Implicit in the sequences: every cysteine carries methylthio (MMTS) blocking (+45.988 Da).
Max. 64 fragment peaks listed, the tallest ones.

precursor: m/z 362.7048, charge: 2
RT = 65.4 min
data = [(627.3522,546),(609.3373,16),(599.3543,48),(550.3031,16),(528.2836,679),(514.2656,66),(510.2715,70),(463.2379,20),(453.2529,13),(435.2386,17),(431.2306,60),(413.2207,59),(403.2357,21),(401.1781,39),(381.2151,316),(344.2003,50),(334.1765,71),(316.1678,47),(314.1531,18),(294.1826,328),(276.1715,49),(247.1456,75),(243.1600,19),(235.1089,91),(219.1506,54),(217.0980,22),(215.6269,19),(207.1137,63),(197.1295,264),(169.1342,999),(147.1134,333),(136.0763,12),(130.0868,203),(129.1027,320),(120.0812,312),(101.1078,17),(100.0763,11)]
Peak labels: 169.1342 a2+; 528.2836 y5+; 197.1295 b2+; 510.2715 b5+; 435.2386 b4-H2O+; 453.2529 b4+; 100.0763 y1-H2O+
Proposed sequence: VPQQGPV [moderate]
Precursor neutral mass: 723.395 Da

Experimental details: In terms of species, the sample is from Saccharomyces cerevisiae. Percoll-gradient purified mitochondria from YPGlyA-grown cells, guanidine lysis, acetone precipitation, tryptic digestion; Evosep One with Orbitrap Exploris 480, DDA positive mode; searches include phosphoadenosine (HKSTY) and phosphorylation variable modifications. Conditions of this sample: material: mitochondria; method: Orbitrap Exploris 480, DDA positive mode. Digested with trypsin.